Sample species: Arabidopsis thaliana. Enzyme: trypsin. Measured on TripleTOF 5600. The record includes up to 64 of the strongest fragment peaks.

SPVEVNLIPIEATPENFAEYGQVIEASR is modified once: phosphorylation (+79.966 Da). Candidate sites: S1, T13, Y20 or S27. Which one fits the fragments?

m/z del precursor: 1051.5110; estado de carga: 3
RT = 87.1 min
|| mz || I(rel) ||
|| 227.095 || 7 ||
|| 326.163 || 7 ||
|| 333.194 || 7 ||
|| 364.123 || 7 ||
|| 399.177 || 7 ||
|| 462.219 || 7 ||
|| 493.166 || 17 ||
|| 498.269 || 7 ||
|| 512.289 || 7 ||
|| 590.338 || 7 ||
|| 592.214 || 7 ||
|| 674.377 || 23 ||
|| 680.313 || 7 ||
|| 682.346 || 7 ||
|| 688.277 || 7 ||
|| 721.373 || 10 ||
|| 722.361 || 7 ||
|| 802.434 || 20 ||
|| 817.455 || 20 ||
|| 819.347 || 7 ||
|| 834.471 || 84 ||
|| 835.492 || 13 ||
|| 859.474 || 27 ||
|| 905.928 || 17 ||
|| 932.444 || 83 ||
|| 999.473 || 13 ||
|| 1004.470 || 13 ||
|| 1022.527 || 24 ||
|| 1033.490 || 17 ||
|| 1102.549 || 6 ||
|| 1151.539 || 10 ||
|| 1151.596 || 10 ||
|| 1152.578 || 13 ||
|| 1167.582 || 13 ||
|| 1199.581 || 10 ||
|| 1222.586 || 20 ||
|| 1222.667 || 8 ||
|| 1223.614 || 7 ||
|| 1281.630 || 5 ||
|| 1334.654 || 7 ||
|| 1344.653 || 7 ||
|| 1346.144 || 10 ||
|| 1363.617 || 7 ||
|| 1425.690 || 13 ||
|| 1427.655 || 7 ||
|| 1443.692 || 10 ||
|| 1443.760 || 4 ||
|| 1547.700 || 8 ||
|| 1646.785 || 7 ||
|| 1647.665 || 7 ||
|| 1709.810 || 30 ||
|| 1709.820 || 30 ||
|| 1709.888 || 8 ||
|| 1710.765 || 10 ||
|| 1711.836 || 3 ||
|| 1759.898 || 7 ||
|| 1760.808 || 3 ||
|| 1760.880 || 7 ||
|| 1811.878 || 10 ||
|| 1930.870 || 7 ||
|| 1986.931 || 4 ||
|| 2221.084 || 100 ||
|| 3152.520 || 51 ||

A modification at S1 accounts for b4 at 493.166, y16²⁺ at 905.928 and y20 at 2221.084, whereas one at T13 does not. ion(s): b8 at 932.444, y15 at 1709.810 and y20 at 2221.084 | fits: S1 | does not fit: Y20. It is S1, and not S27, that fits y8 at 859.474, y15 at 1709.810 and y20 at 2221.084. site: S1 | peptide: S(+79.97)PVEVNLIPIEATPENFAEYGQVIEASR.

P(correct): 99%
Interpreted peaks:
int PVE 326.163
y3 333.194
b3 364.123
y4 462.219
b4 493.166
b5 592.214
y6 674.377
b6-H2O 688.277
b7-H3PO4 721.373
y7 802.434
b7 819.347
b8-H3PO4 834.471
y8 859.474
y16²⁺ 905.928
b8 932.444
y9-H2O 1004.470
y9 1022.527
y20-NH3²⁺ 1102.549
y10 1151.596
y21²⁺ 1167.582
y11 1222.586
b13-H2O 1425.690
b13 1443.692
y15 1709.810
b17 1930.870
y20 2221.084
prec 3152.520